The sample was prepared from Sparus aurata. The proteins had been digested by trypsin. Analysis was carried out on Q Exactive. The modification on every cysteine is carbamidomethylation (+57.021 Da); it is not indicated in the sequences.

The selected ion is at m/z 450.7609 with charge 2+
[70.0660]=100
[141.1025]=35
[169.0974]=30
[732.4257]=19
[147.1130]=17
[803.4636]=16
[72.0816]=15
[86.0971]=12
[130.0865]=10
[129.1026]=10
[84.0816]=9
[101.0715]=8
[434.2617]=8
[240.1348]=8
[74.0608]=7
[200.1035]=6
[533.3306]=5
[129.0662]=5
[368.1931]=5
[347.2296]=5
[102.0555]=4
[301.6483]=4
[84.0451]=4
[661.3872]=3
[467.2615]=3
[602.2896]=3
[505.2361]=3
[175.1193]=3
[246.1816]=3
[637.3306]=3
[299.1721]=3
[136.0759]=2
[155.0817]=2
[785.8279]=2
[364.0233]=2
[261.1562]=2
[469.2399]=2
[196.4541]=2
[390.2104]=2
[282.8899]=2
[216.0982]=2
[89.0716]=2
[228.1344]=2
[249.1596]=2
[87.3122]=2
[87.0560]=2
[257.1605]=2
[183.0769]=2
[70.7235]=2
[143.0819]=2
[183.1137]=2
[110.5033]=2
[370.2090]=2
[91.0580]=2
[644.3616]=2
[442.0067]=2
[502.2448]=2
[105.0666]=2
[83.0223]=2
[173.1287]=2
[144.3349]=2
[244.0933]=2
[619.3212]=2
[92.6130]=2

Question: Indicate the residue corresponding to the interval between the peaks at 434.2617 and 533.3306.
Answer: The gap equals 99.0689 and corresponds to valine (V), which has a residue mass of 99.0684.

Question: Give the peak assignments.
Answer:
70.0660  imm. P
72.0816  imm. V
74.0608  imm. T
84.0451  imm. Q-NH3
84.0816  imm. K-NH3
101.0715  imm. Q
129.1026  y1-H2O
130.0865  y1-NH3
141.1025  a2
143.0819  internal AA
147.1130  y1
169.0974  b2
200.1035  internal AQ
228.1344  internal QV
240.1348  b3
246.1816  y2
299.1721  internal AQV
347.2296  y3
368.1931  b4
370.2090  internal AAQV
434.2617  y4
467.2615  b5
533.3306  y5
637.3306  b7-H2O
644.3616  y6-NH3
661.3872  y6
732.4257  y7
803.4636  y8

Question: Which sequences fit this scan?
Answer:
#1 PAAQVSTVK (0.90)

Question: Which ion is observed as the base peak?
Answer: mz=70.0660; ion=imm. P; description=the immonium ion of proline

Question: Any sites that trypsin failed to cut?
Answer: No missed sites.